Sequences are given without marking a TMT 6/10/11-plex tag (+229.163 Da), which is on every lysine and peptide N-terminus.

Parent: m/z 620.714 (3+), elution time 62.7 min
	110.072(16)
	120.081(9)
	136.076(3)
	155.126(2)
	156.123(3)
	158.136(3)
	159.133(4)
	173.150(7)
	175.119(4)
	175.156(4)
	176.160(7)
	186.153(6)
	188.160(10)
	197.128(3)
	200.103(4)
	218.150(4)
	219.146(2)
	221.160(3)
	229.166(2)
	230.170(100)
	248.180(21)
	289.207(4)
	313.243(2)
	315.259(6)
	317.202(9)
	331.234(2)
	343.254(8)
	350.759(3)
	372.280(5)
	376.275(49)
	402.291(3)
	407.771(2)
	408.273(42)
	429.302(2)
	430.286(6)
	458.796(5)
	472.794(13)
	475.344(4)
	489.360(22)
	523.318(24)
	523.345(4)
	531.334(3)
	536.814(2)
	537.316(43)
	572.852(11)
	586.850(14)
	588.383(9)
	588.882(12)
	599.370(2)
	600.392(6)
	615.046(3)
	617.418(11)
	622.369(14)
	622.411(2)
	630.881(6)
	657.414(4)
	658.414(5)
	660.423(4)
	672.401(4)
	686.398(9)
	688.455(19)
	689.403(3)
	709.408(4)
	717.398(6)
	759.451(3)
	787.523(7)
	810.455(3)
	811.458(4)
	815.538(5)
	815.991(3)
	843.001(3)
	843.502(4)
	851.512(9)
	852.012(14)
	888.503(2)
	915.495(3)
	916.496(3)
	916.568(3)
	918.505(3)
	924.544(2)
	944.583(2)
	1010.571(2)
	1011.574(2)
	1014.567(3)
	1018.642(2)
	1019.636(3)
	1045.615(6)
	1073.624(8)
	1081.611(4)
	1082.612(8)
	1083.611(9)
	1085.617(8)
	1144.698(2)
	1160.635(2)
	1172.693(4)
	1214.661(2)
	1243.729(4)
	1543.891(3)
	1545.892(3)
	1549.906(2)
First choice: LKDEEVAQLK
Match confidence: 0.99
Monoisotopic mass: 1859.1336 Da
Intensity explained: 53%
Bonds covered: 9 of 9
Neutral mass: 1859.120 Da
Fragment assignments: 230.170 [intact tag], 376.275 [y1], 537.316 [b5(2+)], 408.273 [b3(2+)], 489.360 [y2], 688.455 [y4], 622.369 [b7(2+)], 586.850 [b6(2+)], 472.794 [b4(2+)], 617.418 [y3], 686.398 [b8(2+)], 343.254 [b1], 1073.624 [b5], 787.523 [y5], 1045.615 [y7], 315.259 [a1], 600.392 [y3-17], 815.538 [b3], 200.103 [AQ internal], 1172.693 [b6], 1243.729 [b7], 916.568 [y6], 759.451 [y9(2+)], 615.046 [p-17(3+)], 350.759 [b2(2+)], 944.583 [b4], 1160.635 [y8], 1144.698 [a6]

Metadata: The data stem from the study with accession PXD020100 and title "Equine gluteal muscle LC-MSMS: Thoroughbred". The sample material stems from Equus caballus. The study asks which muscle proteins and pathways underlie susceptibility to recurrent exertional rhabdomyolysis in Thoroughbred racehorses. Gluteus medius biopsies from race-trained mares taken after exercise were compared between healthy controls and RER-susceptible horses (between episodes) by TMT-labelled quantitative proteomics; dantrolene-treated susceptible horses were studied by RNA-seq. The single deposited run is a merged TMT11 multiplex containing all samples. Experimental condition: strain: Thoroughbred; material: gluteus medius muscle; mixed groups: 5 RER-susceptible and 5 control horses in one TMT11 multiplex. Protein digestion was performed with trypsin. Instrument of acquisition: Q Exactive HF.